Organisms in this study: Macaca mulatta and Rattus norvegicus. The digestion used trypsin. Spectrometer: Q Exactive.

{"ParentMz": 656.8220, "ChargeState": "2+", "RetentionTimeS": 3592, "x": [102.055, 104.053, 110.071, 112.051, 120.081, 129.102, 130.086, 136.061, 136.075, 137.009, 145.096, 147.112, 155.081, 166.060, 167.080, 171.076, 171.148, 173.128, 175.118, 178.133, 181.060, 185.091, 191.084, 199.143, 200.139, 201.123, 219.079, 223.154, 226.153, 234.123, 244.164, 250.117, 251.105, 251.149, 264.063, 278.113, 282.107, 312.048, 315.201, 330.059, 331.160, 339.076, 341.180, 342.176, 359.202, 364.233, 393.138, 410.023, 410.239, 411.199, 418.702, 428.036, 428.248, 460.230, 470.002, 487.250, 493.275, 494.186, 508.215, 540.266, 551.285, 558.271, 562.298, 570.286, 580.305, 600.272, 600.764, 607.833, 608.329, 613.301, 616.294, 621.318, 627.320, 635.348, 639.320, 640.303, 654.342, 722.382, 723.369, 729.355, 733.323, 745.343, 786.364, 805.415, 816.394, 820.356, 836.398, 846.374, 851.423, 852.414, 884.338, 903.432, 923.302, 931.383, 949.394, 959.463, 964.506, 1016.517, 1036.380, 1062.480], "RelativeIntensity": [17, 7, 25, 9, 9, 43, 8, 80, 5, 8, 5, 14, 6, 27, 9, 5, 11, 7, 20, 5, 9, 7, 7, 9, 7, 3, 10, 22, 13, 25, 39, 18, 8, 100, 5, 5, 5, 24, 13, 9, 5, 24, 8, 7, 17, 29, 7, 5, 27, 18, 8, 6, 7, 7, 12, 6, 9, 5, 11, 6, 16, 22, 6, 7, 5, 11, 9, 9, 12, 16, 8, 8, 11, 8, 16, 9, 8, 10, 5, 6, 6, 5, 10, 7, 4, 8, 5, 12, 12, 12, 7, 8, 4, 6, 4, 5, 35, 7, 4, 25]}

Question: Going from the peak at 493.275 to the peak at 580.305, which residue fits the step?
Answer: The gap is 87.030, which matches serine (S), residue mass 87.032.

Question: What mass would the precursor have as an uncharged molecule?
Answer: By the relation M = (m/z − 1.00728) × 2, M is 1311.629 Da.

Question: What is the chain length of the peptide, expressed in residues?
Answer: Its length is 11 residues.

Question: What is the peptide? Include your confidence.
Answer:
#1 LHLESPQPS(ph)PK [0.99]

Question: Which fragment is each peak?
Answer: Imm-E = 102.055, Imm-H = 110.071, y1-H2O = 129.102, y1-NH3 = 130.086, y1 = 147.112, a2 = 223.154, y2-H2O = 226.153, y2 = 244.164, b2 = 251.149, b3 = 364.233, y4-H3PO4 = 410.239, b4 = 493.275, y4 = 508.215, y10-H3PO4++ = 551.285, b5-H2O = 562.298, b5 = 580.305, y10++ = 600.272, y6-H3PO4 = 635.348, y7-H3PO4 = 722.382, y6 = 733.323, b7 = 805.415, y7 = 820.356, y8-H3PO4 = 851.423, y8-H2O = 931.383, y8 = 949.394, y9-H3PO4 = 964.506, y9 = 1062.480

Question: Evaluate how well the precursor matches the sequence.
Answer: Calculated m/z: 656.8185; error: +5.4 ppm.

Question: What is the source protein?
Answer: Cdc42 effector protein 2 (Cdc42ep2, Q5PQP4, Rattus norvegicus), residues 133 to 143.

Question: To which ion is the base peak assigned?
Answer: The ion at m/z 251.149 is b2, corresponding to the first 2 residues (LH), charge 1+.

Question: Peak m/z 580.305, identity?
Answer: The signal at m/z 580.305 corresponds to b5, namely the first 5 residues (LHLES), charge 1+.